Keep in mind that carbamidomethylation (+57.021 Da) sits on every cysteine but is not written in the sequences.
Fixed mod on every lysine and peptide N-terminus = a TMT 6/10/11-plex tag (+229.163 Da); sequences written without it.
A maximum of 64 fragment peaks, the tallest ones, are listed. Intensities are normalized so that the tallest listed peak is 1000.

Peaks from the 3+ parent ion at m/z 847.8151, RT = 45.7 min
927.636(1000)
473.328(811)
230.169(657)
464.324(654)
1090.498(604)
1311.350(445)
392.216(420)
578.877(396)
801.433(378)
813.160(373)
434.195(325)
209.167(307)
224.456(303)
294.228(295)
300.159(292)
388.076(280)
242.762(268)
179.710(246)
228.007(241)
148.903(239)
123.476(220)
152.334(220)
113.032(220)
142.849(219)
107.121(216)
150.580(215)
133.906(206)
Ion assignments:
* 473.33 = y2
* 927.64 = y4
* 464.32 = y4^2
* 578.88 = y6^2
* 801.43 = b5
* 1090.50 = b7
* 230.17 = whole tag
Peptide call: ELNNTCEPVVTQPKPK (highly likely)
Molecular formula: C103[13C]12H192N25[15N]3O33S
Precursor mass error: -0.2 ppm
Bond coverage: 5 of 15
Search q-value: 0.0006
From protein: Heat shock protein 105 kDa (HSPA4L, A0ABI7YCK3)
Taxon: Felis catus
Neutral mass: 2540.423 Da
Residues the ladder does not order: E1-T5, C6-E7, P8-V10, T11-Q12, P13-K14, P15-K16

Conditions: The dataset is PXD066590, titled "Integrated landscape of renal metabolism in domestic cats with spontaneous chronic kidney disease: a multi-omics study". Sample organism: Felis catus. Proteolytic enzyme: trypsin. Acquisition instrument: Orbitrap Fusion Lumos.